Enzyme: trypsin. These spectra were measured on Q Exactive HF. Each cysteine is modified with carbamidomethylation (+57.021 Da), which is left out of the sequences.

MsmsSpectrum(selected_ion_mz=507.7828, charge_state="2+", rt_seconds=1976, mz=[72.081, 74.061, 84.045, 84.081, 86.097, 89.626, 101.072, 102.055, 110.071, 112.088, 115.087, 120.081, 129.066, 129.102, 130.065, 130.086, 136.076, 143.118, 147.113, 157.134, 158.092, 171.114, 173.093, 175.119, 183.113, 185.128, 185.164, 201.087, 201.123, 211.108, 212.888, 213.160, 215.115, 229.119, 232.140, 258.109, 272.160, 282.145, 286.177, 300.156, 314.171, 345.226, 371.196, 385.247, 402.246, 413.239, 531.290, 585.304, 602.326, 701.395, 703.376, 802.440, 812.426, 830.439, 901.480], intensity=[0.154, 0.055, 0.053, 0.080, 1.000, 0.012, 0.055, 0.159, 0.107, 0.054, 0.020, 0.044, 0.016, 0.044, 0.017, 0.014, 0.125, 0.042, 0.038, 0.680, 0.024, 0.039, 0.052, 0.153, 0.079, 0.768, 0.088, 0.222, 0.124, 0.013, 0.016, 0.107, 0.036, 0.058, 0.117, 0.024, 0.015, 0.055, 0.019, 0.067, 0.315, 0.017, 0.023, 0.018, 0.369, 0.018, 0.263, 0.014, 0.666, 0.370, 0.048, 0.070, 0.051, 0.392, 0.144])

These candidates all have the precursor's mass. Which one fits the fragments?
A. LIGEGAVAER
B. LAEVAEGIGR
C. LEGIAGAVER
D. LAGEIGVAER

B, which is LAEVAEGIGR. For the b and y ions, the match counts are 4 for A, 12 for B, 6 for C and 6 for D.

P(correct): 99%
Explained peaks:
- 86.097: imm(L/I)
- 185.128: b2
- 157.134: a2
- 602.326: y6
- 830.439: y8
- 701.395: y7
- 402.246: y4
- 314.171: b3
- 531.290: y5
- 201.087: int AE
- 102.055: imm(E)
- 72.081: imm(V)
- 175.119: y1
- 901.480: y9
- 201.123: int EV-CO
- 232.140: y2
- 300.156: int AEV
- 229.119: int EV
- 282.145: int AEV-H2O
- 112.088: imm(R-NH3)
- 84.045: imm(E-H2O)
- 173.093: int AE-CO
- 812.426: y8-H2O
- 143.118: int VA-CO
- 171.114: int VA
- 215.115: y2-NH3
- 158.092: y1-NH3
- 258.109: int AEG
- 371.196: int AEVA
- 286.177: a3
- 413.239: b4
- 385.247: a4
- 345.226: y3
- 585.304: y6-NH3
- 211.108: int EV-H2O